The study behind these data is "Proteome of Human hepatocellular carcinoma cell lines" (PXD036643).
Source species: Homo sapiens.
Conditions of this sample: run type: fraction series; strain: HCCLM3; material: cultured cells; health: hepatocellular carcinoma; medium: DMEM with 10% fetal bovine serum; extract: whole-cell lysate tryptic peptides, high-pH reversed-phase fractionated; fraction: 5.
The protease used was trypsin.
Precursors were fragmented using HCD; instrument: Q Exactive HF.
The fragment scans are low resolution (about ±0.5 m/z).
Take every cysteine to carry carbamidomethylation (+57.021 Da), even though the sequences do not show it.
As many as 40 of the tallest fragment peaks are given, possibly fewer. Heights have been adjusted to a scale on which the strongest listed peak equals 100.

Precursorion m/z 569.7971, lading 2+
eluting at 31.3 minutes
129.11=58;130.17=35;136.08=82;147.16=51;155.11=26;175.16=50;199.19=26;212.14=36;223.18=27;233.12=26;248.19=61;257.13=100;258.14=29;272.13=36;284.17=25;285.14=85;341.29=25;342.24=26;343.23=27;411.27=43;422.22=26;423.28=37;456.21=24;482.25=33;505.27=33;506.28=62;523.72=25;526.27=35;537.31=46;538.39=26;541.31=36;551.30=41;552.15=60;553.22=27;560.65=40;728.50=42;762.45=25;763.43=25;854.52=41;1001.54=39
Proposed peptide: HFSATLAYTK
Confidence: 99%
Modified residues: none | Theoretical neutral mass: 1137.5819 Da | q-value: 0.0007 | Source protein: Dedicator of cytokinesis protein 1 (DOCK1, Q14185) | Protein positions: 705-714 | Organism: Homo sapiens | Stretches of unproven order: S3-L6
Identified fragments: y1-H2O+ 129.11; imm Y 136.08; y1+ 147.16; y2+ 248.19; a2+ 257.13; b2+ 285.14; y3+ 411.27; y4+ 482.25; b5-H2O+ 526.27; precursor-H2O++ 560.65; b7+ 728.50; y8+ 854.52; y9+ 1001.54